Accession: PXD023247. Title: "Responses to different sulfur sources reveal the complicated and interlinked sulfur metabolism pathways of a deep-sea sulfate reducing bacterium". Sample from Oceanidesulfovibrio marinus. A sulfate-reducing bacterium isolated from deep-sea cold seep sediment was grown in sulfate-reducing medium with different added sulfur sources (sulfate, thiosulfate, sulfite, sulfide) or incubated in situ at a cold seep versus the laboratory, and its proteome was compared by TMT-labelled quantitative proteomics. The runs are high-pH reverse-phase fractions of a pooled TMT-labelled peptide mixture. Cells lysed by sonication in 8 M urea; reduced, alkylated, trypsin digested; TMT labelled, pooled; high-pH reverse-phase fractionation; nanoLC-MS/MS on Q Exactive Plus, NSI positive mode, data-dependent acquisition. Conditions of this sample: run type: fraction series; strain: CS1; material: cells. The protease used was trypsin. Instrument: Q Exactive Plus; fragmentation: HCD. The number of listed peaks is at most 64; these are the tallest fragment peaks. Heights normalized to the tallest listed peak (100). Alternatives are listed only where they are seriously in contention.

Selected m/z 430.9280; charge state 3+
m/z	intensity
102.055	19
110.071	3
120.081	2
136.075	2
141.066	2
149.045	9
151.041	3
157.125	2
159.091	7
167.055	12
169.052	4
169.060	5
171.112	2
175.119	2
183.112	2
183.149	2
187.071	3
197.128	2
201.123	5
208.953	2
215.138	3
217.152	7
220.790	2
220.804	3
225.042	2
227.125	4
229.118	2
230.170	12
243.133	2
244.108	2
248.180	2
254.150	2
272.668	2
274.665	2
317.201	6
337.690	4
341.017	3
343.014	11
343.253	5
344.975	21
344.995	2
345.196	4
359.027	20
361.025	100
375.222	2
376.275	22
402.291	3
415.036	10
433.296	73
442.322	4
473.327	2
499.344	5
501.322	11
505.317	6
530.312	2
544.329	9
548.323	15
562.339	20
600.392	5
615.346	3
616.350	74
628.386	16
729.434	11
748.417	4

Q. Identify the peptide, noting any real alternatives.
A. [TMT6plex]-SLADLEGK[TMT6plex]
Reliability: very strong

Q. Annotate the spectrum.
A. [(102.055, "imm(E)"), (217.152, "y(2)++"), (230.170, "intact tag"), (272.668, "y(3)-H2O++"), (317.201, "b(1)"), (376.275, "y(1)"), (402.291, "a(2)"), (433.296, "y(2)"), (473.327, "a(3)"), (501.322, "b(3)"), (544.329, "y(3)-H2O"), (562.339, "y(3)"), (616.350, "b(4)"), (729.434, "b(5)")]

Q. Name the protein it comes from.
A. Aliphatic sulfonate ABC transporter substrate-binding protein (E8L03_00975, A0ABX6NAG7), residues 125 to 132 (not unique: other genes encoding it, 1).

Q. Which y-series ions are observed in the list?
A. y1, y2 and y3.

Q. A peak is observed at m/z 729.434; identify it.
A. m/z 729.434 is b(5): the first 5 residues (SLADL), charge 1+.